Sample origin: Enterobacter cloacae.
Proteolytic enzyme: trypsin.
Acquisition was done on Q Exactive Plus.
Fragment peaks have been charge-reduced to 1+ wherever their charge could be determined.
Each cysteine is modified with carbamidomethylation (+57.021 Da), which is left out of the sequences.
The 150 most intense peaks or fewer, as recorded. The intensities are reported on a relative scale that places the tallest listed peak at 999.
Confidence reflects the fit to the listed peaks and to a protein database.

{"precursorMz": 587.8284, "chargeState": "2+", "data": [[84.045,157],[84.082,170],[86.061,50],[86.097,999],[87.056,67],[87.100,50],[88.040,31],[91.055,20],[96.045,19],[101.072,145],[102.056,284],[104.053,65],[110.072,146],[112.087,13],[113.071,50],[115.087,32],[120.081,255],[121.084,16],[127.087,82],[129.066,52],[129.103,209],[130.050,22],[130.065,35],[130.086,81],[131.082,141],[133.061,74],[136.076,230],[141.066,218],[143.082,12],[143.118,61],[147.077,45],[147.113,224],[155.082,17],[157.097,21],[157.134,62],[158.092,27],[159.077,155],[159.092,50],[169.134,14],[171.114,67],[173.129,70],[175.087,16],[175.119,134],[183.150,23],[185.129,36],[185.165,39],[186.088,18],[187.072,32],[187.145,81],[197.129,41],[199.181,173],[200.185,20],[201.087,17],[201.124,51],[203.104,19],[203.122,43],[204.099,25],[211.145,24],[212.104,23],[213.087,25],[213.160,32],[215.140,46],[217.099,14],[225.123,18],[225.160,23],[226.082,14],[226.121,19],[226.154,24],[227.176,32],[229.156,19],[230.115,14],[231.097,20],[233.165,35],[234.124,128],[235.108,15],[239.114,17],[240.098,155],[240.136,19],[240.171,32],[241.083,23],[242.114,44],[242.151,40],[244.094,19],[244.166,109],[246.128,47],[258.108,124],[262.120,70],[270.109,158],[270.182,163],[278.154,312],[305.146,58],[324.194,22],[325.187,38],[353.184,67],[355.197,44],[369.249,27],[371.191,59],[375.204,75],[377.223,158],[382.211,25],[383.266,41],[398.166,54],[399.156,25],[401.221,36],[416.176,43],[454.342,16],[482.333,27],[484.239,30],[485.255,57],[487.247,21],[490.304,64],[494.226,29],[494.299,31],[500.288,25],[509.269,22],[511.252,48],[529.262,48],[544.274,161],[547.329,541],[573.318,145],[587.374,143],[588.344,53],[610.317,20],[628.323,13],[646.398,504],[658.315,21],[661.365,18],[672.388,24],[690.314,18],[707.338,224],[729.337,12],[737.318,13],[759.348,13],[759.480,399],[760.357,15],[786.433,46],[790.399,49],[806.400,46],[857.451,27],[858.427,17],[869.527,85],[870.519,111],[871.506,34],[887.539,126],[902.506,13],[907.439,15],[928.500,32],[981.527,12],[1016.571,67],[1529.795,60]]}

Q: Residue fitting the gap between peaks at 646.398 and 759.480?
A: Gap: 113.082 | Match: leucine or isoleucine (L/I) | Residue mass: 113.084

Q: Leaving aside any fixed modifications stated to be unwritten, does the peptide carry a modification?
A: Nope.

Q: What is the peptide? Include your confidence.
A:
1) GTEQLVGLVMK (prob. 0.99)

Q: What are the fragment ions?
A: 147.113 y1, 278.154 y2, 377.223 y3, 490.304 y4, 547.329 y5, 646.398 y6, 759.480 y7, 887.539 y8, 1016.571 y9, 159.077 b2, 416.176 b4, 529.262 b5, 628.323 b6, 129.103 y1-H2O, 130.086 y1-NH3, 870.519 y8-NH3, 500.288 y9-NH3²⁺, 141.066 b2-H2O, 270.109 b3-H2O, 398.166 b4-H2O, 399.156 b4-NH3, 511.252 b5-H2O, 610.317 b6-H2O, 131.082 a2, 143.118 internal GL-CO, 157.097 internal VG, 171.114 internal GL, 185.165 internal LV-CO, 203.104 internal TE-CO, 213.087 internal TE-H2O, 213.160 internal LV, 230.115 internal EQ-CO, 231.097 internal TE, 240.098 internal EQ-H2O, 242.151 internal QL, 258.108 internal EQ, 270.182 internal LVG, 353.184 internal EQL-H2O, 369.249 internal VGLV, 371.191 internal EQL, 383.266 internal LVGL, 401.221 internal GLVM, 84.045 imm(E-H2O), 84.082 imm(K-NH3), 86.097 imm(L/I), 101.072 imm(Q), 102.056 imm(E), 104.053 imm(M), 87.100 imm(L/I)+i